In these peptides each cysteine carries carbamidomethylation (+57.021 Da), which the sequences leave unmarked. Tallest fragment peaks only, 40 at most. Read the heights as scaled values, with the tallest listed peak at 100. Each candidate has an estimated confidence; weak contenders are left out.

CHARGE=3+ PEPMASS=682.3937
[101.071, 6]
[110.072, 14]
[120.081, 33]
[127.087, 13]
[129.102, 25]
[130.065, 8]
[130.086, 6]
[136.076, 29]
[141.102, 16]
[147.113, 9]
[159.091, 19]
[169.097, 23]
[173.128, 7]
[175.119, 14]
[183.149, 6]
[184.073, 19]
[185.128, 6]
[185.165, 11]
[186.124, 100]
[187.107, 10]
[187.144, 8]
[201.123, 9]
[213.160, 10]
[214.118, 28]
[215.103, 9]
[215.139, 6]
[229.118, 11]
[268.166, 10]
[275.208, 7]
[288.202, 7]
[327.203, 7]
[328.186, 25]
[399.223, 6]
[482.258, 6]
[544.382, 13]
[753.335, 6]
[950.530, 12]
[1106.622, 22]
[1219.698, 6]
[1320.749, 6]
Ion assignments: [(147.113, "y1+"), (275.208, "y2+"), (544.382, "y5+"), (950.530, "y8+"), (1106.622, "y10+"), (1219.698, "y11+"), (1320.749, "y12+"), (214.118, "b2+"), (327.203, "b3+"), (129.102, "y1-H2O+"), (130.086, "y1-NH3+"), (186.124, "a2+"), (185.128, "int LA"), (185.165, "int VL-CO"), (187.107, "int DV-CO"), (187.144, "int TI-CO"), (201.123, "int LD-CO"), (213.160, "int VL"), (215.103, "int DV"), (215.139, "int TI"), (229.118, "int LD"), (328.186, "int VLD"), (399.223, "int DVLA"), (101.071, "imm. Q"), (136.076, "imm. Y")]
Potential peptides:
* NVLDVLATIGVYQDGVIKK 99%
Modifications: none
Elemental formula: C93H157N23O28
Calculated monoisotopic mass: 2044.1568 Da
Intensity explained: 66%
Backbone bonds with an ion: 9 of 18
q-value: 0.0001
Protein match: Chitin synthase 1 (chs-1, P29070)
Position in protein: 280-298
Observed mass: 2044.159 Da

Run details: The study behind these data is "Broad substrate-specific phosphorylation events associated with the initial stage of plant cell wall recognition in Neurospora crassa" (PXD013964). Sample from Neurospora crassa. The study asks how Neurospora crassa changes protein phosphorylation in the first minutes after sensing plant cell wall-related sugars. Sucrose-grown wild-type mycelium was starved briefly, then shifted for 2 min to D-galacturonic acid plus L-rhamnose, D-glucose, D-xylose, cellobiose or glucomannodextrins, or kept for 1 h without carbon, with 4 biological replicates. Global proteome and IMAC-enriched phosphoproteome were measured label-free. Sample details: strain: FGSC 2489; genotype: wild type; medium: Vogel's salts, pre-grown on 2% sucrose; treatment: glucomannodextrins; dose: 2 mM; time: 2 minute. Digestion was done with trypsin. The mass spectrometer was Q Exactive.